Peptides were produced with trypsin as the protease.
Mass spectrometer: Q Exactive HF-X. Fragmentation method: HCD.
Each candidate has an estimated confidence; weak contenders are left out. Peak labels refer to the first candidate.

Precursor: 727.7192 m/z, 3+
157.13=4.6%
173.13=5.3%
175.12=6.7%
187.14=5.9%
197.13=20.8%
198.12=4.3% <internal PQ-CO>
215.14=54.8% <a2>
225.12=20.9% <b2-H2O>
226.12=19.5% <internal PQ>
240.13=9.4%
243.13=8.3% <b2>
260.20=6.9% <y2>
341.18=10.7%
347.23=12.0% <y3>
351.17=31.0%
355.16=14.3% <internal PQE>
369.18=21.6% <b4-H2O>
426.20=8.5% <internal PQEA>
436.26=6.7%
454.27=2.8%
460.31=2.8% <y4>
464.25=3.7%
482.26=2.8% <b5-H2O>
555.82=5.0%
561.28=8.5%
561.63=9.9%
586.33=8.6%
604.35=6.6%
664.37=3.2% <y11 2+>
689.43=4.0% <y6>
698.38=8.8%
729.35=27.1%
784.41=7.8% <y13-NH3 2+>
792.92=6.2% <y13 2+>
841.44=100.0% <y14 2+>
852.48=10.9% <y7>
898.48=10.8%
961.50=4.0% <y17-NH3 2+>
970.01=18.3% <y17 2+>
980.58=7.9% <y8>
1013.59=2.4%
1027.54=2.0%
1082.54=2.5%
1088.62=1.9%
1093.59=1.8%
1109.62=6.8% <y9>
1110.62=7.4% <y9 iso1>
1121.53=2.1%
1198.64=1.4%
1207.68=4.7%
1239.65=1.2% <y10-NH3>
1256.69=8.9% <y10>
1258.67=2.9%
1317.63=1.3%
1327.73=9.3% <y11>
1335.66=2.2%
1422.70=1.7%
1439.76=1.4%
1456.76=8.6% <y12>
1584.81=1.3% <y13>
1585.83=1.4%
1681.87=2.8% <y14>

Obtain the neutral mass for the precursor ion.
With 1.00728 as the proton mass, (m/z − 1.00728) × 3 = 2180.136 Da.

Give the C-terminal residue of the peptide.
K, that is, lysine.

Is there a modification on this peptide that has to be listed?
None.

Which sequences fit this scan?
ELGSLPQEAFEKYQTLSLK 99%

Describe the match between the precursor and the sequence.
The theoretical value, m/z 727.7194, yields a relative error of -0.3 ppm.

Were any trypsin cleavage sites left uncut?
1, C-terminal to K12.